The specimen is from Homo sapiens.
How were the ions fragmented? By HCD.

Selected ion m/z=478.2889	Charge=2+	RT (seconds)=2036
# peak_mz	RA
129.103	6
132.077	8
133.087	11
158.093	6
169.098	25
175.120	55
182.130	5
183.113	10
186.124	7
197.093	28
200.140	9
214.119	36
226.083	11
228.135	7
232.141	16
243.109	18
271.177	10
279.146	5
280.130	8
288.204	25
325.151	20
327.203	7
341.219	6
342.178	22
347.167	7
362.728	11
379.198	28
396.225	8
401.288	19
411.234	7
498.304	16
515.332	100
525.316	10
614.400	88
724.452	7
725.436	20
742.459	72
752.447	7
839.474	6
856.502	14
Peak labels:
175.120  y1
288.204  y2
401.288  y3
515.332  y4
614.400  y5
742.459  y6
856.502  y7
214.119  b2
342.178  b3
158.093  y1-NH3
271.177  y2-NH3
498.304  y4-NH3
725.436  y6-NH3
839.474  y7-NH3
197.093  b2-NH3
325.151  b3-NH3
186.124  a2
200.140  int(QV-CO)
228.135  int(QV)
243.109  int(NQ)
327.203  int(VNL)
341.219  int(NLI)
Peptide call: VNQVNLIR
Confidence: near certain, 99%
PTMs: none
Formula: C41H74N14O12
Error: +2.3 ppm
Protein match: Poly(A)-specific ribonuclease PNLDC1 (PNLDC1, Q8NA58)
Location: 395-402
Species: Homo sapiens